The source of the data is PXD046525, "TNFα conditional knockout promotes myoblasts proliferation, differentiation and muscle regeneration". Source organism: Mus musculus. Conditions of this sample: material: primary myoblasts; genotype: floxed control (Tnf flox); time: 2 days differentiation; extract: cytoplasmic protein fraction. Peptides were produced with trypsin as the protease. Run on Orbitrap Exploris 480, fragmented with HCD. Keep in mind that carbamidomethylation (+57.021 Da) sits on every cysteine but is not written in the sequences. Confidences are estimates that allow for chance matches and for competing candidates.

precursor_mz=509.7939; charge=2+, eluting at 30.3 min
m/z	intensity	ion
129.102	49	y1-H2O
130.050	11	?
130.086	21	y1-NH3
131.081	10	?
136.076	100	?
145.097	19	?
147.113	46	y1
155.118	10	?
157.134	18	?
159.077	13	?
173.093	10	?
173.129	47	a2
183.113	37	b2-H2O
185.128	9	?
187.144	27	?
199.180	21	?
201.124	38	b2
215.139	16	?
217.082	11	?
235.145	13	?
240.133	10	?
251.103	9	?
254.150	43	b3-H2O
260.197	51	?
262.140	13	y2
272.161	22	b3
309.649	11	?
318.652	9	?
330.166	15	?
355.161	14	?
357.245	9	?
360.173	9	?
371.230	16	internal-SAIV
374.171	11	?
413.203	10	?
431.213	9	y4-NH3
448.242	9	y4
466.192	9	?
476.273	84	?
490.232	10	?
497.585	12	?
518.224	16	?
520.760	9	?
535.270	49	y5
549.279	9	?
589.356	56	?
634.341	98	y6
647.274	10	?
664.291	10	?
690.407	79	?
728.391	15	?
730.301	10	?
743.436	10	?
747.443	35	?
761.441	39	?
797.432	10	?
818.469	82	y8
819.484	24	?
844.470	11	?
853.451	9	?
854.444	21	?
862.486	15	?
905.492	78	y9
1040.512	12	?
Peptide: LSAIVSSVDK
ID confidence: 99%
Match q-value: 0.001
Protein: Ras GTPase-activating-like protein IQGAP1 (Iqgap1, Q9JKF1)
Measured neutral mass: 1017.573 Da
Cleavage: one end was not made by the enzyme
Residues whose order the peaks leave open: S7-V8